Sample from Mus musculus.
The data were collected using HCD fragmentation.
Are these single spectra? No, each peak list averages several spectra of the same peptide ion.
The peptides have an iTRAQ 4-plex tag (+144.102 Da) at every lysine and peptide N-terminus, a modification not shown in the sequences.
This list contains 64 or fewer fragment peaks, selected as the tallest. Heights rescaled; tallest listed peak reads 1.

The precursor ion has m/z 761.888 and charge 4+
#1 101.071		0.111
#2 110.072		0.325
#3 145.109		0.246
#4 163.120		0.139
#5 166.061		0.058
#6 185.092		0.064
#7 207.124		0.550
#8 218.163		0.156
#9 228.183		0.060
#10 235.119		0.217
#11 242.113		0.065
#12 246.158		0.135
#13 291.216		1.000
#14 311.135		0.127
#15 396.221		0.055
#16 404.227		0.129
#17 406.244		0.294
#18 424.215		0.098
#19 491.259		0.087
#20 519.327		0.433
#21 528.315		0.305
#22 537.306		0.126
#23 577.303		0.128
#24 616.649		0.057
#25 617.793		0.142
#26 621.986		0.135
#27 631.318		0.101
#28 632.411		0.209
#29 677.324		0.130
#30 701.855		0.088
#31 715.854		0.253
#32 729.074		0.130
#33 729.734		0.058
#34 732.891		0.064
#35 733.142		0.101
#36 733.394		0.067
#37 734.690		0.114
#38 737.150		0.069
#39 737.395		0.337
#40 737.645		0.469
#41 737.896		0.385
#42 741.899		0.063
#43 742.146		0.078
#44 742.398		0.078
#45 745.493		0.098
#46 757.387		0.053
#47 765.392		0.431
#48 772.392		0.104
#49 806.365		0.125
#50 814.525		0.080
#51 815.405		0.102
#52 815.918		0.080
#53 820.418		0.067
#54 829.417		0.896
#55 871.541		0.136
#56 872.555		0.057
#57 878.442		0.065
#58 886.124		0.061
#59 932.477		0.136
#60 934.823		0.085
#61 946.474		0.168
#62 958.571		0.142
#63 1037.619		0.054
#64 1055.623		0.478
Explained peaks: y1 +K (291.216), y2 +D (406.244), y3 +I (519.327), y4 +I (632.411), y5 +L (745.493), y9^2 (577.303), b1 +T (246.158), b3 +SA (404.227), b4 +S (491.259), b6 +GE (677.324), b7 +E (806.365), b11^2 (617.793), b13^2 +PV (715.854), b14^2 +V (765.392), b15^2 +Q (829.417), b17^2 +PH (946.474), b17^3 (631.318), y6-H3PO4 (814.525), y7-H3PO4 (871.541), y8-H3PO4 (958.571), y9-H3PO4 (1055.623), y9-H3PO4^2 (528.315), b15-H2O^2 (820.418), a1 (218.163), p-H3PO4^4 (737.395), p-H2O^4 (757.387), int(PS) (185.092), int(PH-CO) (207.124), int(PH) (235.119), int(PSG) (242.113), imm(Q) (101.071), imm(H) (110.072), cleaved tag (145.109), p-H3PO4^4 13C (737.645), p-H3PO4^4 13C2 (737.896), y7-H3PO4 13C (872.555)
Proposed peptide: TSASGEEANSRPVVQPHPSGS(ph)LIIDK - probable
PTMs: phosphorylation on S21 | Molecular formula: C121[13C]6H211N36[15N]2O46P | Share of listed intensity explained: 79% | Bond coverage: 15 of 25 | Protein match: PDZ and LIM domain protein 1 (Pdlim1, O70400) | Protein positions: 165-190 | Organism: Mus musculus | Order not fixed by the main ion series: S2-A3, G5-E6, A8-R11, P12-V13, P16-H17, P18-S21